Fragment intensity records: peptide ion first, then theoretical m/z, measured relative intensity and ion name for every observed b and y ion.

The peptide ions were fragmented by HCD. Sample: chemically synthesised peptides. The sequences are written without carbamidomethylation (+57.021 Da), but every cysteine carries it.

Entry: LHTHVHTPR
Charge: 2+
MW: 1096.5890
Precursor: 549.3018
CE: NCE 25
175.12 : 239 (y1),
251.15 : 901 (b2),
272.17 : 501 (y2),
424.23 : 228 (y7^2+),
492.76 : 478 (y8^2+),
510.28 : 208 (y4),
609.35 : 214 (y5),
746.41 : 433 (y6),
847.45 : 999 (y7)
END

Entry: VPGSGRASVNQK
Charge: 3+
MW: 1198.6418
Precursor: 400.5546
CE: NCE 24
147.11 : 23 (y1),
197.13 : 30 (b2),
275.17 : 10 (y2),
389.21 : 10 (y3),
430.24 : 9 (y8^2+),
473.76 : 52 (y9^2+),
488.28 : 2 (y4),
502.27 : 545 (y10^2+),
527.28 : 2 (b11^2+),
550.79 : 999 (y11^2+),
646.35 : 3 (y6),
712.37 : 13 (b8),
1003.53 : 2 (y10)
END

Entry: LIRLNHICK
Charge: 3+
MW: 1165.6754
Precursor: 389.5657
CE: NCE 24
147.11 : 101 (y1),
192.14 : 11 (b3^2+),
227.18 : 29 (b2),
279.15 : 234 (y4^2+),
305.71 : 17 (b5^2+),
307.14 : 411 (y2),
336.17 : 29 (y5^2+),
374.23 : 386 (b6^2+),
383.28 : 58 (b3),
392.71 : 11 (y6^2+),
420.23 : 375 (y3),
430.78 : 119 (b7^2+),
470.76 : 489 (y7^2+),
496.36 : 35 (b4),
510.79 : 118 (b8^2+),
527.30 : 999 (y8^2+),
557.29 : 102 (y4),
610.40 : 333 (b5),
671.33 : 10 (y5),
747.46 : 288 (b6),
784.41 : 11 (y6),
860.55 : 25 (b7)
END

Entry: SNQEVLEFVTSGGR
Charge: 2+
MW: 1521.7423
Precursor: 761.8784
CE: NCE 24
175.12 : 22 (y1),
202.08 : 120 (b2),
232.14 : 30 (y2),
289.16 : 133 (y3),
330.14 : 198 (b3),
376.19 : 214 (y4),
459.18 : 424 (b4),
477.24 : 473 (y5),
483.26 : 6 (y9^2+),
532.79 : 4 (y10^2+),
558.25 : 343 (b5),
576.31 : 327 (y6),
597.31 : 3 (y11^2+),
661.34 : 150 (y12^2+),
671.34 : 148 (b6),
718.36 : 12 (y13^2+),
723.38 : 604 (y7),
800.38 : 97 (b7),
852.42 : 670 (y8),
947.45 : 62 (b8),
965.51 : 999 (y9),
1046.52 : 47 (b9),
1064.57 : 432 (y10),
1147.56 : 20 (b10),
1193.62 : 257 (y11),
1234.59 : 3 (b11),
1321.67 : 47 (y12),
1348.64 : 3 (b13)
END

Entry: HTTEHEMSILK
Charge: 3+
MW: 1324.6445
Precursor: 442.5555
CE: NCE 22
147.11 : 923 (y1),
239.11 : 163 (b2),
260.20 : 197 (y2),
303.64 : 999 (b5^2+),
368.16 : 854 (b6^2+),
429.23 : 397 (y7^2+),
433.68 : 342 (b7^2+),
460.31 : 252 (y4),
469.20 : 562 (b4),
477.19 : 894 (b8^2+),
533.73 : 576 (b9^2+),
544.28 : 308 (y9^2+),
590.28 : 316 (b10^2+),
591.35 : 650 (y5),
594.80 : 761 (y10^2+),
606.26 : 235 (b5),
720.40 : 891 (y6),
953.38 : 76 (b8)
END

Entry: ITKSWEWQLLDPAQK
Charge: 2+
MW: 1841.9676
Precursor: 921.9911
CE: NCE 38
147.11 : 63 (y1),
215.14 : 42 (b2),
275.17 : 145 (y2),
343.23 : 42 (b3),
346.21 : 122 (y3),
430.27 : 95 (b4),
443.26 : 999 (y4),
558.29 : 93 (y5),
616.35 : 14 (b5),
671.37 : 49 (y6),
745.39 : 29 (b6),
784.46 : 64 (y7),
912.51 : 29 (y8),
931.47 : 16 (b7),
1059.53 : 26 (b8),
1098.59 : 40 (y9),
1172.61 : 14 (b9),
1227.64 : 22 (y10),
1400.72 : 10 (b11),
1413.72 : 11 (y11)
END

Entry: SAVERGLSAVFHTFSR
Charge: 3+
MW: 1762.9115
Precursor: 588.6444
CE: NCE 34
159.08 : 143 (b2),
175.12 : 348 (y1),
258.14 : 72 (b3),
324.17 : 567 (y5^2+),
397.70 : 240 (y6^2+),
409.22 : 235 (y3),
436.24 : 93 (b9^2+),
447.24 : 46 (y7^2+),
482.75 : 39 (y8^2+),
485.77 : 50 (b10^2+),
510.27 : 999 (y4),
543.29 : 53 (b5),
611.32 : 44 (y11^2+),
627.83 : 120 (b12^2+),
647.33 : 946 (y5),
678.36 : 79 (b13^2+),
689.37 : 52 (y12^2+),
713.39 : 125 (b7),
794.39 : 752 (y6),
795.41 : 199 (b15^2+),
800.43 : 110 (b8),
803.43 : 259 (y14^2+),
838.95 : 87 (y15^2+),
871.46 : 854 (b9),
893.46 : 121 (y7),
970.53 : 639 (b10),
1051.53 : 52 (y9),
1117.60 : 458 (b11)
END

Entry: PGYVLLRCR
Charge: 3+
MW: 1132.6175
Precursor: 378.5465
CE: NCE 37
155.08 : 266 (b2),
175.12 : 515 (y1),
246.13 : 29 (y3^2+),
302.67 : 85 (y4^2+),
335.15 : 339 (y2),
359.21 : 172 (y5^2+),
408.75 : 307 (y6^2+),
417.21 : 36 (b4),
490.28 : 228 (y7^2+),
491.25 : 46 (y3),
518.79 : 999 (y8^2+),
530.30 : 8 (b5),
604.33 : 75 (y4),
643.38 : 6 (b6),
717.42 : 108 (y5),
816.49 : 40 (y6)
END

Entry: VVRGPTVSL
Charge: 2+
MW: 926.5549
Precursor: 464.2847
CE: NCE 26
132.10 : 244 (y1),
199.14 : 29 (b2),
219.13 : 808 (y2),
305.69 : 25 (b6^2+),
318.20 : 21 (y3),
355.22 : 30 (b7^2+),
398.74 : 137 (b8^2+),
412.27 : 9 (b4),
509.32 : 5 (b5),
573.32 : 9 (y6),
610.37 : 285 (b6),
709.44 : 999 (b7),
729.43 : 114 (y7),
796.47 : 348 (b8),
828.49 : 28 (y8)
END

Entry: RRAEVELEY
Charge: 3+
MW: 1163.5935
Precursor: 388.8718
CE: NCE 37
157.11 : 32 (b2^2+),
182.08 : 651 (y1),
257.15 : 336 (b4^2+),
306.68 : 101 (b5^2+),
371.20 : 999 (b6^2+),
427.75 : 75 (b7^2+),
492.27 : 41 (b8^2+),
513.29 : 30 (b4),
612.36 : 52 (b5),
741.40 : 157 (b6)
END

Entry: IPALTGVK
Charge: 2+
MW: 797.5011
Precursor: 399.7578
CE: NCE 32
147.11 : 123 (y1),
211.14 : 340 (b2),
246.18 : 23 (y2),
282.18 : 56 (b3),
303.20 : 48 (y3),
343.22 : 999 (y7^2+),
404.25 : 123 (y4),
517.33 : 186 (y5),
588.37 : 432 (y6),
685.42 : 470 (y7)
END